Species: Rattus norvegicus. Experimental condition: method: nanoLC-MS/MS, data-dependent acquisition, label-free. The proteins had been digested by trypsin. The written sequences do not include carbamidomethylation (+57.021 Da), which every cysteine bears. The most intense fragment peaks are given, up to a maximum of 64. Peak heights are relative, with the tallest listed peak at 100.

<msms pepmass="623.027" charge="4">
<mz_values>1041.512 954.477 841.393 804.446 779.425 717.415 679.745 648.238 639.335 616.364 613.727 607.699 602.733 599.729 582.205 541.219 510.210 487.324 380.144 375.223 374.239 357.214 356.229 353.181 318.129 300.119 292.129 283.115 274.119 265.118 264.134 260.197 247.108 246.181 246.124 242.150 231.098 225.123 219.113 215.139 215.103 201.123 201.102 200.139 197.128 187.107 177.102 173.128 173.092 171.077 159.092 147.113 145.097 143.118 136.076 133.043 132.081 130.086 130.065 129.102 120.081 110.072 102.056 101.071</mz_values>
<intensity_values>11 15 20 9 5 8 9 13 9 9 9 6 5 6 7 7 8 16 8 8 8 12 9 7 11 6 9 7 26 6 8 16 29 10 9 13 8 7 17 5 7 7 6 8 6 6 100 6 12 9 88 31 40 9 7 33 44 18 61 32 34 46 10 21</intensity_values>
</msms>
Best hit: TACAHWSDHCCLWSTEIQVK
Chance of being right: 99%
Theoretical neutral mass: 2488.0722 Da
Intensity explained: 42%
Cleavages seen: 10 of 19
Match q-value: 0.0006
Protein match: Uromodulin (Umod, P27590)
Residues: 249-268
Taxon: Rattus norvegicus
Order not fixed by the main ion series: T1-A2, C3-H5, W6-C10, C11-W13
Annotated peaks: 101.071 -> immonium Q; 102.056 -> immonium E; 110.072 -> immonium H; 129.102 -> y1-H2O; 130.086 -> y1-NH3; 133.043 -> immonium C(cam); 145.097 -> a2; 147.113 -> y1; 159.092 -> immonium W; 173.092 -> b2; 246.181 -> y2; 300.119 -> int. STE-H2O; 318.129 -> int. STE; 356.229 -> y3-H2O; 357.214 -> y3-NH3; 374.239 -> y3; 487.324 -> y4; 541.219 -> b5; 613.727 -> b10 2+; 616.364 -> y5; 717.415 -> y6; 804.446 -> y7